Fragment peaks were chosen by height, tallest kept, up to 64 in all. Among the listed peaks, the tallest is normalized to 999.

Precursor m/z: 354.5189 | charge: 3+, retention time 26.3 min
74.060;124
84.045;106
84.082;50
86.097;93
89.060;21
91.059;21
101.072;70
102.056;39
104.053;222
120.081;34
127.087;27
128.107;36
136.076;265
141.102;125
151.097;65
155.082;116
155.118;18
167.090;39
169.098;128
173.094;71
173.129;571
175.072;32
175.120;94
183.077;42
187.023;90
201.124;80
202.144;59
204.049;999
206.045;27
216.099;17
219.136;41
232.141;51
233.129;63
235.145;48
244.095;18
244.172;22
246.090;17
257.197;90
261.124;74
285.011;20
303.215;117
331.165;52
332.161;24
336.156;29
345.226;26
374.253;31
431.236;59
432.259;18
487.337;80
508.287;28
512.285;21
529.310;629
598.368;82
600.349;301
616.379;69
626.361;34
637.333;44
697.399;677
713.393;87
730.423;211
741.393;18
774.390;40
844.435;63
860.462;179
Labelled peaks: imm M 104.053 | y6 730.423 | y1^2 74.060 | imm E-H2O 84.045 | imm L/I 86.097 | y6-NH3 713.393 | y5-H2O 598.368 | y2-NH3 201.124 | y4 487.337 | a2 173.094 | y5 616.379 | y7-NH3 844.435 | y7^2 431.236 | imm K-NH3 84.082 | b2-H2O 183.077 | a1 102.056 | y3 374.253 | y4^2 244.172
Candidate: EAMNEIRAK, 99%
Mods: none
Elemental formula: C43H76N14O15S
Theoretical neutral mass: 1060.5335 Da
Mass error: +1.3 ppm
Matched intensity: 22%
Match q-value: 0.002
Protein match: Sperm-associated antigen 7 (SPAG7, O75391)
Residues: 205-213
Protein's organism: Homo sapiens
Probably mixed in: TVYPAPEKR [z=3] - y1 175.120 | y2 303.215 | y3 432.259 | y4 529.310 | y5 600.349 | y6 697.399 | y7 860.462

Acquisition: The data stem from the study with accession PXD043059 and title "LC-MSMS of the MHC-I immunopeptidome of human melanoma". The sample material stems from Homo sapiens. Conditions of this sample: extract: MHC class I immunoprecipitated peptides. Prep note: protease digestion skipped. The instrument was orbitrap.